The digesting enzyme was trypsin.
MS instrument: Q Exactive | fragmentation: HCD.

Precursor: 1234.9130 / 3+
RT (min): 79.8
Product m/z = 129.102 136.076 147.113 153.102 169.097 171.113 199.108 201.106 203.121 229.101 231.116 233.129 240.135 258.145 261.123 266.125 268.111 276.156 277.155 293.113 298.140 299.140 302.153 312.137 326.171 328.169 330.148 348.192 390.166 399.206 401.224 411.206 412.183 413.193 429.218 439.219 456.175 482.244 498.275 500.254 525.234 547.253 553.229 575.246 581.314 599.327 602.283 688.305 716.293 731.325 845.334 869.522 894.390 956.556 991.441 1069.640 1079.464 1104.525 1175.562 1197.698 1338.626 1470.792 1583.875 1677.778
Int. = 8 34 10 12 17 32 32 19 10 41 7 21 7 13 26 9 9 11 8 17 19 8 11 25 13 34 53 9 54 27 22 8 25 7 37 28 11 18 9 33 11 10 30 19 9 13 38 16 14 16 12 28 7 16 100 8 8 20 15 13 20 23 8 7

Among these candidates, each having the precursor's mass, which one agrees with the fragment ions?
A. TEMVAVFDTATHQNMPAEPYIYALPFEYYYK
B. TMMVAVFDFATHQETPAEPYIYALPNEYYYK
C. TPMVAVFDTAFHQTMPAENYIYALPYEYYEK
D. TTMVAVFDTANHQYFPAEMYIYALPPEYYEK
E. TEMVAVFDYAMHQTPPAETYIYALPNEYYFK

Selected: C, TPMVAVFDTAFHQTMPAENYIYALPYEYYEK. Series b and y, matched ions: 1 for A, 1 for B, 16 for C, 5 for D and 1 for E.

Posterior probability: 0.99
Peaks accounted for: {"129.102": "y1-H2O+", "136.076": "Y immonium", "147.113": "y1+", "169.097": "internal PA", "171.113": "a2+", "199.108": "b2+", "201.106": "internal PM-CO", "203.121": "internal MV-CO", "229.101": "internal PM", "231.116": "internal MV", "233.129": "internal PY-CO", "258.145": "y2-H2O+", "261.123": "internal PY", "266.125": "internal HQ", "276.156": "y2+", "277.155": "internal YI", "293.113": "internal YE", "298.140": "internal PAE", "302.153": "a3+", "312.137": "b3-H2O+", "328.169": "internal PMV", "330.148": "b3+", "348.192": "internal IYA", "390.166": "internal PYE", "399.206": "internal PMVA", "401.224": "a4+", "411.206": "b4-H2O+", "412.183": "internal PAEN", "413.193": "internal FHQ", "429.218": "b4+", "439.219": "y3+", "456.175": "internal YEY", "482.244": "b5-H2O+", "498.275": "internal PMVAV", "500.254": "b5+", "553.229": "internal PYEY", "575.246": "internal PAENY", "581.314": "b6-H2O+", "599.327": "b6+", "602.283": "y4+", "716.293": "internal PYEYY", "731.325": "y5+", "845.334": "internal PYEYYE", "894.390": "y6+", "991.441": "y7+", "1104.525": "y8+", "1175.562": "y9+", "1338.626": "y10+", "1677.778": "b15+"}